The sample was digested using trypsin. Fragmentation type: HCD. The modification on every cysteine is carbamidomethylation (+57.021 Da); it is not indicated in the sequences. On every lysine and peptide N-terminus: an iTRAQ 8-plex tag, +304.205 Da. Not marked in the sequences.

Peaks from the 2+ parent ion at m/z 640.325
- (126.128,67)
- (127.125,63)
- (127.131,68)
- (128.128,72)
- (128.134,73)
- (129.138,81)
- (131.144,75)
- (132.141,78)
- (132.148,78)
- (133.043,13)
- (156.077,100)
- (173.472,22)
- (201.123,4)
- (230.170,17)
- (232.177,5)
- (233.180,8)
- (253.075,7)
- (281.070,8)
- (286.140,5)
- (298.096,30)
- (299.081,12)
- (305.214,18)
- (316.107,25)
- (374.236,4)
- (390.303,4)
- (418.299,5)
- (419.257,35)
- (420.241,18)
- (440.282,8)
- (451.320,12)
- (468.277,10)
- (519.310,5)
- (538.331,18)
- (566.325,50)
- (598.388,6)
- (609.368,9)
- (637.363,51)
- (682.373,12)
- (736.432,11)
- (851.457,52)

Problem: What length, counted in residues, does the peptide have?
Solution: A total of 8 residues.

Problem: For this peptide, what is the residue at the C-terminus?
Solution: That is histidine (H).

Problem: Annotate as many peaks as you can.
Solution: 156.077 (y1 +H), 316.107 (y2 +C), 419.257 (b1 +N), 566.325 (b2 +F), 637.363 (b3 +A), 736.432 (b4 +V), 851.457 (b5 +D), 298.096 (y2-H2O), 538.331 (a2), 609.368 (a3), 286.140 (int AVD), 133.043 (imm(C(cam))), 305.214 (whole tag)

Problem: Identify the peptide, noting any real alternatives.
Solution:
#1 NFAVDLCH [99%]

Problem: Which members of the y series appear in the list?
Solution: y1 and y2.